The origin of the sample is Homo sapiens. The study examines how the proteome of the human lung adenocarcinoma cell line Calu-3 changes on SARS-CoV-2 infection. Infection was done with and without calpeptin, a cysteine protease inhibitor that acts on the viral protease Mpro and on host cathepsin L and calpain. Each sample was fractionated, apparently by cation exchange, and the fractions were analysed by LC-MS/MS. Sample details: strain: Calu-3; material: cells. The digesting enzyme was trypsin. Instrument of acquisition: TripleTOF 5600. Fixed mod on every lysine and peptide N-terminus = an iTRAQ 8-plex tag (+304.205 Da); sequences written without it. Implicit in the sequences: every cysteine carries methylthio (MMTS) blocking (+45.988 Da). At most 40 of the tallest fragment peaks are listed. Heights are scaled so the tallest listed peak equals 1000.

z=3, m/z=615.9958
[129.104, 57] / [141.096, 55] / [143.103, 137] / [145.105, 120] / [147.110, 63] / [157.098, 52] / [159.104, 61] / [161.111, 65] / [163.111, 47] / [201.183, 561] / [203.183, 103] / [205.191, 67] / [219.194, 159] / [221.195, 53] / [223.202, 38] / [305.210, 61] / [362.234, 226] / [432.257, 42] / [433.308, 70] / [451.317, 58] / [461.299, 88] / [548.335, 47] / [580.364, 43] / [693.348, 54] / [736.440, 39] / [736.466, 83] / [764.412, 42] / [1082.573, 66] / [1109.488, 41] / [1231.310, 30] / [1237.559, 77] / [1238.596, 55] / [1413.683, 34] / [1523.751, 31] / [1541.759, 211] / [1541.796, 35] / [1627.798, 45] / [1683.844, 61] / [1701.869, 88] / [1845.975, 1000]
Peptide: GVSSESSGDREK, probability 0.99
Mods: only the fixed ones
Elemental formula: C61[13C]14H128N22[15N]2O29
Precursor error: -1.8 ppm
Explained intensity: 42%
Backbone bonds with an ion: 7 of 11
From protein: Splicing factor 3B subunit 2 (SF3B2, Q13435)
Residues: 341-352
Taxon: Homo sapiens
Precursor neutral mass: 1844.966 Da
Peak labels:
[129.104, 57] "unknown" / [141.096, 55] "unknown" / [143.103, 137] "unknown" / [145.105, 120] "unknown" / [147.110, 63] "unknown" / [157.098, 52] "unknown" / [159.104, 61] "unknown" / [161.111, 65] "unknown" / [163.111, 47] "unknown" / [201.183, 561] "unknown" / [203.183, 103] "unknown" / [205.191, 67] "unknown" / [219.194, 159] "unknown" / [221.195, 53] "unknown" / [223.202, 38] "unknown" / [305.210, 61] "unknown" / [362.234, 226] "b1" / [432.257, 42] "unknown" / [433.308, 70] "a2" / [451.317, 58] "y1" / [461.299, 88] "b2" / [548.335, 47] "b3" / [580.364, 43] "y2" / [693.348, 54] "y10++" / [736.440, 39] "unknown" / [736.466, 83] "y3" / [764.412, 42] "b5" / [1082.573, 66] "y7" / [1109.488, 41] "unknown" / [1231.310, 30] "unknown" / [1237.559, 77] "unknown" / [1238.596, 55] "unknown" / [1413.683, 34] "unknown" / [1523.751, 31] "unknown" / [1541.759, 211] "unknown" / [1541.796, 35] "unknown" / [1627.798, 45] "unknown" / [1683.844, 61] "unknown" / [1701.869, 88] "unknown" / [1845.975, 1000] "precursor"